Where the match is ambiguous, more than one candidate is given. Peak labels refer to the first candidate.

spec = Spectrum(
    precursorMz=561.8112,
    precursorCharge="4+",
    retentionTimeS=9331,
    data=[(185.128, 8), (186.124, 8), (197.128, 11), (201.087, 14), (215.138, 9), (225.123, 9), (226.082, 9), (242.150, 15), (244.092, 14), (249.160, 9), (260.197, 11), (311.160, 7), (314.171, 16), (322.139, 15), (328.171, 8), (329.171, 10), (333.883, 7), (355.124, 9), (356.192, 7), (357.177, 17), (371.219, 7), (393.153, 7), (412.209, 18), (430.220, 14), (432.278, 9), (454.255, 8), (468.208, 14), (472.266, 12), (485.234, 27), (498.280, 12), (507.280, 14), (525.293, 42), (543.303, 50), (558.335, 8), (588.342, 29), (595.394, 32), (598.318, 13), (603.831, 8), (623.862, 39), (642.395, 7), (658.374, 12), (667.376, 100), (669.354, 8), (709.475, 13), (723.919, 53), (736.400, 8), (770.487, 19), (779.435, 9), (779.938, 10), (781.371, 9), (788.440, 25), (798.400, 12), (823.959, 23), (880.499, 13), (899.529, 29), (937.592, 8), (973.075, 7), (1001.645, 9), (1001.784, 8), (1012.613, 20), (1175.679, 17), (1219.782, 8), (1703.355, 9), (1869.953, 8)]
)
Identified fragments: int LA 185.128; int AE 201.087; b2-NH3+ 225.123; int NE-H2O 226.082; b2+ 242.150; int NE 244.092; y2+ 260.197; int ELA 314.171; int SAY 322.139; b3+ 356.192; int NEL 357.177; b4-NH3+ 468.208; b4+ 485.234; y9++ 588.342; b5+ 598.318; y10++ 623.862; y5+ 642.395; y11-H2O++ 658.374; y11++ 667.376; b6+ 669.354; y12++ 723.919; y6+ 770.487; y13-H2O++ 779.435; y13-H2O++ M+1 779.938; b7-NH3+ 781.371; y13++ 788.440; b7+ 798.400; y14++ 823.959; y15++ 880.499; y7+ 899.529; y8+ 1012.613; y9+ 1175.679
Best hit: LQNELAELSAYLEKRPELK 99%
Theoretical neutral mass: 2243.2161 Da
Share of listed intensity explained: 61%
Bond coverage: 14 of 18
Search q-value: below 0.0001
Organism: Chlorobaculum tepidum
Stretches of unproven order: L1-Q2, R15-E17, L18-K19

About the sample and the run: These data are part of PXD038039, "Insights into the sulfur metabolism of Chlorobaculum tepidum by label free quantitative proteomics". The sample comes from Chlorobaculum tepidum TLS. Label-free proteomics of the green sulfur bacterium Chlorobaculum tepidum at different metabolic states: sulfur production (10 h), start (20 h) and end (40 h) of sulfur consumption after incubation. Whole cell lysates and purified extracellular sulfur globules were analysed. Sample conditions: material: whole cell lysate; time: 40 hours post incubation. Enzyme used for proteolysis: trypsin. Fragmentation mode: HCD.